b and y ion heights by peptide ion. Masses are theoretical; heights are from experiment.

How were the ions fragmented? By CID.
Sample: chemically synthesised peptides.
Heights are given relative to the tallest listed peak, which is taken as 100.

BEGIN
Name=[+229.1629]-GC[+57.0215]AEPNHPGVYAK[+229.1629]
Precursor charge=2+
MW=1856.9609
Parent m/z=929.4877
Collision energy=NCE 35
# Peak m/z,norm. int.,Ion
376.276,6,y1
447.222,14,b2
518.259,8,b3
557.814,2,y8 2+
575.269,1,b9 2+
606.340,3,y9 2+
610.376,15,y3
624.803,3,b10 2+
647.302,52,b4
706.335,5,b11 2+
709.445,7,y4
741.854,9,b12 2+
744.355,3,b5
766.466,9,y5
786.396,3,y12 2+
858.398,20,b6
863.519,100,y6
995.457,48,b7
1000.578,6,y7
1114.621,3,y8
1149.531,2,b9
1211.673,38,y9
1248.599,6,b10
1340.716,3,y10
1411.663,6,b11
1482.700,5,b12
END

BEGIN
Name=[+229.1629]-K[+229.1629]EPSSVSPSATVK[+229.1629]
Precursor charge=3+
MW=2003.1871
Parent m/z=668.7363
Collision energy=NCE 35
# Peak m/z,norm. int.,Ion
238.176,1,y2 2+
294.218,1,b1 2+
358.739,22,b2 2+
376.276,33,y1
407.265,6,b3 2+
416.260,13,y6 2+
450.781,9,b4 2+
459.777,7,y7 2+
475.344,17,y2
494.297,23,b5 2+
509.311,4,y8 2+
543.832,31,b6 2+
552.827,4,y9 2+
576.392,23,y3
587.428,100,b1
596.343,3,y10 2+
635.874,15,b8 2+
644.869,15,y11 2+
647.429,76,y4
679.390,12,b9 2+
709.390,2,y12 2+
714.909,17,b10 2+
716.471,8,b2
734.461,16,y5
765.432,19,b11 2+
813.523,4,b3
814.967,7,b12 2+
831.514,59,y6
900.555,4,b4
918.546,23,y7
987.588,3,b5
1017.614,4,y8
1086.656,10,b6
1104.646,2,y9
1173.688,11,b7
1191.678,3,y10
1288.731,6,y11
END

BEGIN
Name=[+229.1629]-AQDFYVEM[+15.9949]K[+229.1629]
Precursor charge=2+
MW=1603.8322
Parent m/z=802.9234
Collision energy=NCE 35
# Peak m/z,norm. int.,Ion
301.207,9,b1
376.276,13,y1
429.266,9,b2
523.311,10,y2
544.293,100,b3
588.794,12,y7 2+
652.354,10,y3
691.361,14,b4
751.422,10,y4
854.425,16,b5
914.485,9,y5
953.493,18,b6
1061.554,52,y6
1082.536,29,b7
1176.581,6,y7
1229.571,5,b8
1304.639,6,y8
END

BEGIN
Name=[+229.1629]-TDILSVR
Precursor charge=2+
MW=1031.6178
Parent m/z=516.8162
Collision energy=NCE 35
# Peak m/z,norm. int.,Ion
175.119,24,y1
274.187,7,y2
331.218,6,b1
361.219,4,y3
446.245,100,b2
474.303,8,y4
559.329,17,b3
587.388,97,y5
672.413,27,b4
702.414,9,y6
759.445,29,b5
858.513,19,b6
END

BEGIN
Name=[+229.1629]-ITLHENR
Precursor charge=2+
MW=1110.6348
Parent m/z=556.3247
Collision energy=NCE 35
# Peak m/z,norm. int.,Ion
175.119,8,y1
289.162,86,y2
343.254,21,b1
347.726,10,b4 2+
412.247,14,b5 2+
418.204,5,y3
444.302,22,b2
469.269,19,b6 2+
668.347,11,y5
694.445,30,b4
769.395,53,y6
823.488,100,b5
937.530,21,b6
END

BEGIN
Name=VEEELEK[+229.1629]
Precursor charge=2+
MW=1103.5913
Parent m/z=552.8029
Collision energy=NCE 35
# Peak m/z,norm. int.,Ion
229.118,14,b2
358.161,10,b3
376.276,81,y1
438.747,24,y5 2+
487.203,28,b4
503.269,6,y6 2+
505.318,100,y2
600.288,50,b5
618.402,36,y3
729.330,46,b6
747.445,19,y4
876.488,26,y5
END

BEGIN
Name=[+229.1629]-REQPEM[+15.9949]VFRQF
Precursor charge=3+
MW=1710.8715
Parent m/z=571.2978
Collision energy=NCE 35
# Peak m/z,norm. int.,Ion
435.238,100,b5 2+
558.289,50,b7 2+
END

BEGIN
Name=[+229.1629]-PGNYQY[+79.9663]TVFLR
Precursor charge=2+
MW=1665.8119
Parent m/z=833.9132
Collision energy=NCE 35
# Peak m/z,norm. int.,Ion
288.203,13,y2
318.197,4,y5 2+
327.223,4,b1
384.244,13,b2
435.271,30,y3
439.712,2,y6 2+
498.287,39,b3
503.742,2,y7 2+
534.340,18,y4
585.273,13,y8 2+
635.388,16,y5
642.295,5,y9 2+
661.351,35,b4
789.409,100,b5
878.417,29,y6
1006.476,10,y7
1032.439,23,b6
1133.487,20,b7
1169.539,48,y8
1232.555,44,b8
1283.582,18,y9
1340.604,17,y10
1379.623,53,b9
1492.708,67,b10
END

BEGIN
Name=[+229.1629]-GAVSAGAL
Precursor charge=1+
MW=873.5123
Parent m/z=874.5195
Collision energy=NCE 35
# Peak m/z,norm. int.,Ion
287.192,7,b1
358.229,23,b2
457.297,43,b3
544.329,43,b4
615.366,43,b5
672.388,59,b6
743.425,100,b7
END

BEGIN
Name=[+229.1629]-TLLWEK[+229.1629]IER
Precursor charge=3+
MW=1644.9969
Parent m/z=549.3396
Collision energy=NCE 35
# Peak m/z,norm. int.,Ion
175.119,11,y1
304.162,1,y2
331.218,4,b1
387.755,23,y4 2+
417.246,2,y3
444.302,10,b2
452.277,1,y5 2+
557.386,12,b3
601.858,8,y7 2+
615.387,38,b6 2+
658.400,12,y8 2+
671.929,17,b7 2+
736.450,100,b8 2+
743.465,7,b4
774.503,2,y4
872.508,8,b5
903.546,1,y5
1315.794,2,y8
END

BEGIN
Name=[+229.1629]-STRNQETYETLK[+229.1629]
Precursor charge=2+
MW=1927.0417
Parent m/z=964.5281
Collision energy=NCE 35
# Peak m/z,norm. int.,Ion
317.202,5,b1
376.276,79,y1
418.250,5,b2
489.360,33,y2
574.351,14,b3
590.407,91,y3
669.828,21,b9 2+
688.394,19,b4
719.450,30,y4
720.352,37,b10 2+
755.907,12,y10 2+
776.894,19,b11 2+
806.431,16,y11 2+
816.453,14,b5
882.513,37,y5
945.495,84,b6
983.561,84,y6
1046.543,14,b7
1112.604,16,y7
1209.606,23,b8
1240.662,16,y8
1338.649,100,b9
1354.705,35,y9
1439.696,23,b10
1510.806,5,y10
1552.781,60,b11
END

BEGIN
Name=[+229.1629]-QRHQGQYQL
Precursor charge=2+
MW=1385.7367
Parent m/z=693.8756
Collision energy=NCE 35
# Peak m/z,norm. int.,Ion
260.160,1,y2
358.229,4,b1
390.227,1,b4 2+
418.738,4,b5 2+
423.224,2,y3
482.767,17,b6 2+
514.330,11,b2
515.265,2,y8 2+
551.282,2,y4
564.299,32,b7 2+
608.304,3,y5
628.328,100,b8 2+
651.389,10,b3
736.362,4,y6
779.447,8,b4
836.469,1,b5
873.421,15,y7
964.527,5,b6
1029.522,5,y8
1127.591,3,b7
END

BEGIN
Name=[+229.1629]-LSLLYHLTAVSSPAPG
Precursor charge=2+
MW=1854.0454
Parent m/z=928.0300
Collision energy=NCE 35
# Peak m/z,norm. int.,Ion
341.182,5,y4
343.254,8,b1
428.214,3,y5
430.286,2,b2
515.246,6,y6
543.370,5,b3
585.858,11,b8 2+
600.306,1,y12 2+
614.314,3,y7
621.376,24,b9 2+
656.454,13,b4
670.911,45,b10 2+
685.352,6,y8
713.390,4,y14 2+
714.427,14,b11 2+
756.906,22,y15 2+
757.943,15,b12 2+
786.399,3,y9
806.469,11,b13 2+
819.518,27,b5
841.988,100,b14 2+
890.514,89,b15 2+
899.483,74,y10
956.577,5,b6
1036.542,4,y11
1069.661,8,b7
1170.708,8,b8
1199.605,6,y12
1241.745,10,b9
1312.690,5,y13
1340.814,21,b10
1425.774,1,y14
1427.846,8,b11
1512.806,5,y15
1514.878,4,b12
1682.968,2,b14
END

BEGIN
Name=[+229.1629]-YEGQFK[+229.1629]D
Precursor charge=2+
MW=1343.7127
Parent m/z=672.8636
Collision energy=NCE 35
# Peak m/z,norm. int.,Ion
393.234,30,b1
412.229,1,y5 2+
476.750,2,y6 2+
491.303,17,y2
522.276,60,b2
579.298,14,b3
606.345,100,b6 2+
638.371,25,y3
707.356,22,b4
766.430,6,y4
823.451,72,y5
854.425,15,b5
952.494,39,y6
END